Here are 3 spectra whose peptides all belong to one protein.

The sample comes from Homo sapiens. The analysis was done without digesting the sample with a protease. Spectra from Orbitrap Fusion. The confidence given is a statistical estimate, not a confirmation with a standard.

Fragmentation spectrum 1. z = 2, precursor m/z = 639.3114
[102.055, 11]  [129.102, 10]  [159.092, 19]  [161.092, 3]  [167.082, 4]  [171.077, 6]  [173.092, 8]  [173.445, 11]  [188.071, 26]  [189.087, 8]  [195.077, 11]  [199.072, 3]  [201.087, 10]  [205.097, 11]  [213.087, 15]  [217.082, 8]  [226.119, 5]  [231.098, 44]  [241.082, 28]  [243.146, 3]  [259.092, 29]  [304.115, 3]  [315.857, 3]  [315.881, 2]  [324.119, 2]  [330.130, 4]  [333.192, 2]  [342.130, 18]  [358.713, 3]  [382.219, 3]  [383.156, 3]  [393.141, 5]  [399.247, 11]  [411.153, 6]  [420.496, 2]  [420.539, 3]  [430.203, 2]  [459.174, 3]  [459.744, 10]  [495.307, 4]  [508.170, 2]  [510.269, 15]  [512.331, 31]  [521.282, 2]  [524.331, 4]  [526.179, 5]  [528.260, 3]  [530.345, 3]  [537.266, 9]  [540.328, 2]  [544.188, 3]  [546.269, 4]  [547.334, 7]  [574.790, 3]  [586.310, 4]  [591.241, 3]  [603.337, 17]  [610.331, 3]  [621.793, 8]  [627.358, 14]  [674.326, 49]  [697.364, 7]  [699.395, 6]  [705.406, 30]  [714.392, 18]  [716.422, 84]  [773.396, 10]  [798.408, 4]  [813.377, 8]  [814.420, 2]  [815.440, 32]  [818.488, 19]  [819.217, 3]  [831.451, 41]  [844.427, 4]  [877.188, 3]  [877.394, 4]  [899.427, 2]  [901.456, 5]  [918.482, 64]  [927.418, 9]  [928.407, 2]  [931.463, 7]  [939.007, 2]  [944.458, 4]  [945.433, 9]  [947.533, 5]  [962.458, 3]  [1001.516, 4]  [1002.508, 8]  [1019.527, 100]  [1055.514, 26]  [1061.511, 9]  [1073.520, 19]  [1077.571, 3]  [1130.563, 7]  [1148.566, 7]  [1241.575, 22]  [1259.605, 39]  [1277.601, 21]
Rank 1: EETSDLRNKW (very strong)
Peak assignments:
m/z 102.055: a1
m/z 159.092: imm(W)
m/z 161.092: TS-CO internal
m/z 171.077: TS-H2O internal
m/z 189.087: TS internal
m/z 205.097: y1
m/z 231.098: a2
m/z 241.082: b2-H2O
m/z 243.146: NK internal
m/z 259.092: b2
m/z 304.115: TSD internal
m/z 333.192: y2
m/z 342.130: b3-H2O
m/z 358.713: y5^2+
m/z 399.247: RNK internal
m/z 459.744: y7^2+
m/z 510.269: y8^2+
m/z 512.331: LRNK internal
m/z 528.260: b9-H2O^2+
m/z 537.266: b9^2+
m/z 544.188: b5-H2O
m/z 574.790: y9^2+
m/z 586.310: y4-NH3
m/z 603.337: y4
m/z 699.395: y5-NH3
m/z 716.422: y5
m/z 813.377: b7-H2O
m/z 814.420: y6-NH3
m/z 831.451: y6
m/z 901.456: y7-NH3
m/z 918.482: y7
m/z 927.418: b8-H2O
m/z 928.407: b8-NH3
m/z 945.433: b8
m/z 1001.516: y8-H2O
m/z 1002.508: y8-NH3
m/z 1019.527: y8
m/z 1055.514: b9-H2O
m/z 1073.520: b9
m/z 1130.563: y9-H2O
m/z 1148.566: y9

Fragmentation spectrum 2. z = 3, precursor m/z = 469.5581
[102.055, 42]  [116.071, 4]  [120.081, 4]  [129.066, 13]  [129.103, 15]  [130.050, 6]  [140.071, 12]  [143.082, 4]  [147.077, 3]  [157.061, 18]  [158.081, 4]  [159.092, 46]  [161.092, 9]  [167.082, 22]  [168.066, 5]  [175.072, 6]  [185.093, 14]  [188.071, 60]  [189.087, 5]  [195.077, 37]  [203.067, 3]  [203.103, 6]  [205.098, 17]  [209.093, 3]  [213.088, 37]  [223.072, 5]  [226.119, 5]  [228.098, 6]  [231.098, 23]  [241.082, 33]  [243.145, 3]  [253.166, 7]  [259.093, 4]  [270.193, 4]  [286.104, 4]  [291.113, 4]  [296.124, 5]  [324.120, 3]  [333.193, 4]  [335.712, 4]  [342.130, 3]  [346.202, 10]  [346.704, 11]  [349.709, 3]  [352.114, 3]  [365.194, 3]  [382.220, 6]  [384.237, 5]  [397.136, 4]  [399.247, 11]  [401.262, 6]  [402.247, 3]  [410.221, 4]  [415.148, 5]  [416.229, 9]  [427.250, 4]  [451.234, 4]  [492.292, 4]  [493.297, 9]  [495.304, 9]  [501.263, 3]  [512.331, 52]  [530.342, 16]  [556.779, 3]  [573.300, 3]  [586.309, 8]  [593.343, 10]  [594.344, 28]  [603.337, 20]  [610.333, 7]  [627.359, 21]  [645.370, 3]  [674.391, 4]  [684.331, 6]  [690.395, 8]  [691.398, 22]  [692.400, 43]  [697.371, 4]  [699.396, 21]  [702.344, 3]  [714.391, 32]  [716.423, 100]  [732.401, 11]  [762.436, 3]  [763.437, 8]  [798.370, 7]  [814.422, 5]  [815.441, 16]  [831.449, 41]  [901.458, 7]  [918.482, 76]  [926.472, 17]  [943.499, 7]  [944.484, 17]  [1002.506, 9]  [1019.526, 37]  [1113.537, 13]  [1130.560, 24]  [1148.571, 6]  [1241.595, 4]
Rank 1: EEETSDLRNKW (very strong)
Peak assignments:
m/z 102.055: a1
m/z 159.092: imm(W)
m/z 205.098: y1
m/z 231.098: a2
m/z 241.082: b2-H2O
m/z 259.093: b2
m/z 333.193: y2
m/z 384.237: LRN internal
m/z 399.247: RNK internal
m/z 416.229: y6^2+
m/z 451.234: y7-NH3^2+
m/z 501.263: y8-H2O^2+
m/z 512.331: LRNK internal
m/z 586.309: y4-NH3
m/z 603.337: y4
m/z 699.396: y5-NH3
m/z 716.423: y5
m/z 814.422: y6-NH3
m/z 831.449: y6
m/z 901.458: y7-NH3
m/z 918.482: y7
m/z 1002.506: y8-NH3
m/z 1019.526: y8
m/z 1130.560: y9-H2O
m/z 1148.571: y9

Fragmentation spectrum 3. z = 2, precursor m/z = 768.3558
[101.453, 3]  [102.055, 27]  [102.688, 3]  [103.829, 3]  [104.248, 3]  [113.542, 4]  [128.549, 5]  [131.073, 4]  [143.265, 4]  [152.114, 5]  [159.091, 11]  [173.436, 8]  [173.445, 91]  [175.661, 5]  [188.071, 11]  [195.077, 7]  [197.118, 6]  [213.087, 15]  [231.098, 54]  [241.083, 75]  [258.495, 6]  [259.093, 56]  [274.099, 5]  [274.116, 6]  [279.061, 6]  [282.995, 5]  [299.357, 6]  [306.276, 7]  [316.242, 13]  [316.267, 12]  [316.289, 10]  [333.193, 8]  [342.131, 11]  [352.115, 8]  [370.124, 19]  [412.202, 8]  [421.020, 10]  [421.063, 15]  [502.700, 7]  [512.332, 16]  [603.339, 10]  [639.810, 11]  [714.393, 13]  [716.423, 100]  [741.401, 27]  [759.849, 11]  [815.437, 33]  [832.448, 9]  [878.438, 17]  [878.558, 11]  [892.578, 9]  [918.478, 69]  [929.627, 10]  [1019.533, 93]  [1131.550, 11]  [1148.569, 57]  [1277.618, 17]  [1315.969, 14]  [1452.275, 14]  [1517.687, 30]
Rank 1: EEEETSDLRNKW (very strong)
Peak assignments:
m/z 102.055: a1
m/z 159.091: imm(W)
m/z 231.098: a2
m/z 241.083: b2-H2O
m/z 259.093: b2
m/z 333.193: y2
m/z 370.124: b3-H2O
m/z 512.332: LRNK internal
m/z 603.339: y4
m/z 716.423: y5
m/z 759.849: p-NH3^2+
m/z 918.478: y7
m/z 1019.533: y8
m/z 1131.550: y9-NH3
m/z 1148.569: y9
m/z 1277.618: y10

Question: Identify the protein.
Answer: Piezo-type mechanosensitive ion channel component 2 (PIEZO2, Q9H5I5).